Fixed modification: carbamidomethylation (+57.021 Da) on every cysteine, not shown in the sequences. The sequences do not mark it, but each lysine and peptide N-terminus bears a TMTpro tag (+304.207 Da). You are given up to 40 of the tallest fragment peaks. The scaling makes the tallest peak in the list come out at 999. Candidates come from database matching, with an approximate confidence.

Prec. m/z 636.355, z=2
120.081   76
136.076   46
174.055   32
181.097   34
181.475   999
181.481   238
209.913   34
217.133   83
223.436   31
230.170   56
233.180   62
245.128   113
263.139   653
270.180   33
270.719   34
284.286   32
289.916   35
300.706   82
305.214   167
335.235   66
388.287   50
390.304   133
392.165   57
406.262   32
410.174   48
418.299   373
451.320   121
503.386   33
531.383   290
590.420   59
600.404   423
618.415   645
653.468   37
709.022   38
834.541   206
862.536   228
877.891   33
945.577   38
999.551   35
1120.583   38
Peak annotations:
* 120.081 = imm. F
* 245.128 = y2-H2O
* 263.139 = y2
* 305.214 = intact tag
* 390.304 = a1
* 392.165 = y3-H2O
* 410.174 = y3
* 418.299 = b1
* 503.386 = a2
* 531.383 = b2
* 590.420 = a3
* 600.404 = b3-H2O
* 618.415 = b3
* 834.541 = a5
* 862.536 = b5
* 945.577 = b6-CH4SO
Putative peptide: LLSPFM(+15.99)PF [near certain, 99%]
Chemical formula: C56[13C]7H95N9[15N]2O14S
Theoretical neutral mass: 1270.6956 Da
Explained intensity: 61%
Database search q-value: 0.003
Precursor neutral mass: 1270.695 Da
Residues whose order the peaks leave open: P4-F5, P7-F8

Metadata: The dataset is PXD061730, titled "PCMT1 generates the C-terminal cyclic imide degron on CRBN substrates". Organisms in this study: Homo sapiens and Mus musculus. Sample details: run type: fraction series; material: hippocampus; tmt channels: wild type and Crbn knockout mice (4 each); fraction: 10. enzyme=trypsin. Spectra from Orbitrap Eclipse, fragmentation method HCD.